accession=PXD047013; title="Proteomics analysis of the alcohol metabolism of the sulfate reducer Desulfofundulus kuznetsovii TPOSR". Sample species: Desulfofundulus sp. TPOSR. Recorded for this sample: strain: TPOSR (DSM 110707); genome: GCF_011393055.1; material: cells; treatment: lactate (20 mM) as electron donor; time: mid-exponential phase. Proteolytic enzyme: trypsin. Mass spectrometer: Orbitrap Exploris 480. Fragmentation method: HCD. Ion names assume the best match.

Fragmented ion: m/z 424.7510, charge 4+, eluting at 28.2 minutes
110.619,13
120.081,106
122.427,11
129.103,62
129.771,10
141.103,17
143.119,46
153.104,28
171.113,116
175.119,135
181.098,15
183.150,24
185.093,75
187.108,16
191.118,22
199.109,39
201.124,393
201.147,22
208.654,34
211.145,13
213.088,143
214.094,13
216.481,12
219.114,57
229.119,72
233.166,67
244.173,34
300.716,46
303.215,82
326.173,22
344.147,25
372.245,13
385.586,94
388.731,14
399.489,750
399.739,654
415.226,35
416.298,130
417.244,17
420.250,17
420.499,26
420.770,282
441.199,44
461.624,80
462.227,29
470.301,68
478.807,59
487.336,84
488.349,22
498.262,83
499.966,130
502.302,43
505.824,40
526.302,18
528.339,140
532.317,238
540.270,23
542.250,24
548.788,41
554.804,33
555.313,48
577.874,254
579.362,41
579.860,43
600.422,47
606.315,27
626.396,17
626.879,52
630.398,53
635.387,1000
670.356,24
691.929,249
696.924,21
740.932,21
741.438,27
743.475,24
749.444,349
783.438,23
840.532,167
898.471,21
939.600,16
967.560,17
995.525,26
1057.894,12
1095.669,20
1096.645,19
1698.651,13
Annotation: y1 (175.12), y2 (303.22), y3 (416.30), y3++ (208.65), y4 (487.34), y4++ (244.17), y5 (600.42), y5++ (300.72), y8++ (478.81), y9++ (528.34), y10++ (577.87), y10+++ (385.59), y11++ (635.39), y12++ (691.93), y12+++ (461.62), y13++ (749.44), y13+++ (499.97), y14+++ (532.32), y14++++ (399.49), b2 (199.11), b5 (542.25), b10++ (548.79), y11-NH3++ (626.88), y13-NH3++ (740.93), b2-H2O (181.10), b10-NH3++ (540.27), a2 (171.11), prec-H2O++++ (420.25), prec-NH3++++ (420.50), int(PD-CO) (185.09), int(DI-CO) (201.12), int(PD) (213.09), int(DI) (229.12), int(PDI) (326.17), int(DID) (344.15), int(PDID) (441.20), int(PD) isotope (214.09), y14++++ isotope (399.74), y13-NH3++ isotope (741.44)
Top hit: TPDIDVVRAELALKR
Posterior probability: 99%
Lower-ranked matches: -
Chemical formula: C74H130N22O23; Error: +4.1 ppm; Bonds covered: 12 of 14; Order not fixed by the main ion series: R8-E10